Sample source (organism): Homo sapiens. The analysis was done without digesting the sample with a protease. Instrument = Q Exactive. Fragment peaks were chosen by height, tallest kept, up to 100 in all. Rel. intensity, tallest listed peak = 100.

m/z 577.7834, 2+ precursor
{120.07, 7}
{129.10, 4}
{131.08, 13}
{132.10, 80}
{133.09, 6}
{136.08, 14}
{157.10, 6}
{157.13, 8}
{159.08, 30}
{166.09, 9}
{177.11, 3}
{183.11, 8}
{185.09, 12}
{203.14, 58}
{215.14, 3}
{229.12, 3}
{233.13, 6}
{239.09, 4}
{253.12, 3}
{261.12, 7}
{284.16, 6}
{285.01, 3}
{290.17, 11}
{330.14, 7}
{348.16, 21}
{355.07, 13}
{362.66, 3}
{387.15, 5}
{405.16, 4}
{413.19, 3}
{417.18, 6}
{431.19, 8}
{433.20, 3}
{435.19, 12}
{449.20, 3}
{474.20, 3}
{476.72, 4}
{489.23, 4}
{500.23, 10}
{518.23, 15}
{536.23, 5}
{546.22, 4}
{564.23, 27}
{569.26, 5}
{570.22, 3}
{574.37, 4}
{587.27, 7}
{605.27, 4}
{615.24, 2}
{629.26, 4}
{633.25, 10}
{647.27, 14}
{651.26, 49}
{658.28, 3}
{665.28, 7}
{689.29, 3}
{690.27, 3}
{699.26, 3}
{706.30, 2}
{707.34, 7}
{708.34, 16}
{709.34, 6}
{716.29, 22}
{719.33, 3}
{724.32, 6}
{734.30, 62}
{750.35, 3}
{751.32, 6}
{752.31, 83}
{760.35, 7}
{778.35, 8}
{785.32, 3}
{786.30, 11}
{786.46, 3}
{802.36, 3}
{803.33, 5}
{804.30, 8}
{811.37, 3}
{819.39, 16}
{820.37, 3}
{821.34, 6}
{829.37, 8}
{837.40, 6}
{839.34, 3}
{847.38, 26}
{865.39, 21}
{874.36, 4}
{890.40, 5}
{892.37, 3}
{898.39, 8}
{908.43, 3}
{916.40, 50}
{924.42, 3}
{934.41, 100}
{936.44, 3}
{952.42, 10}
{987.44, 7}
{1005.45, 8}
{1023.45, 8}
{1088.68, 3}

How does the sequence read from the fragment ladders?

Precursor: m/z 577.7834; charge: 2+; neutral mass: 1153.552 Da.

Reading from the C-terminal end, the y series starts at water plus a proton (19.018):
y1 132.10: +113.08 = L/I
y2 203.14: +71.04 = A
y3 290.17: +87.03 = S
From the last y ion to the intact peptide (MH+): 864.39 = an unresolved gap

We read the b series from the N-terminus, starting from a proton (1.007):
b2 185.09: +184.08 = possibly P + S (order not shown)
b3 348.16: +163.07 = Y
b4 435.19: +87.03 = S
b5 536.23: +101.04 = T
b6 651.26: +115.03 = D
b7 752.31: +101.05 = T
b8 865.39: +113.08 = L/I
b9 952.42: +87.03 = S
b10 1023.45: +71.03 = A
How far from the last b ion to MH+ minus water? 113.10 = L/I

The steps fix [gap 184.08]YSTDTLSAL, where a mass stands for residues that they leave open. Read L as L or I.

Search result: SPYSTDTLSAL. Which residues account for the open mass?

184.08: SP, 184.085 by calculation
Peptide mass: 1153.550 Da (calculated).

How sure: almost certain, 98%
Assigned peaks: 131.08 (internal SA-28), 132.10 (y1), 136.08 (Y immonium), 157.10 (a2), 159.08 (internal SA), 185.09 (b2), 203.14 (y2), 215.14 (internal TL), 233.13 (internal PY-28), 261.12 (internal PY), 290.17 (y3), 330.14 (b3-18), 348.16 (b3), 405.16 (internal STDT), 417.18 (b4-18), 435.19 (b4), 518.23 (b5-18), 536.23 (b5), 564.23 (internal PYSTD), 633.25 (b6-18), 651.26 (b6), 665.28 (internal PYSTDT), 724.32 (a7), 734.30 (b7-18), 752.31 (b7), 837.40 (a8), 847.38 (b8-18), 865.39 (b8), 934.41 (b9-18), 952.42 (b9), 1005.45 (b10-18), 1023.45 (b10)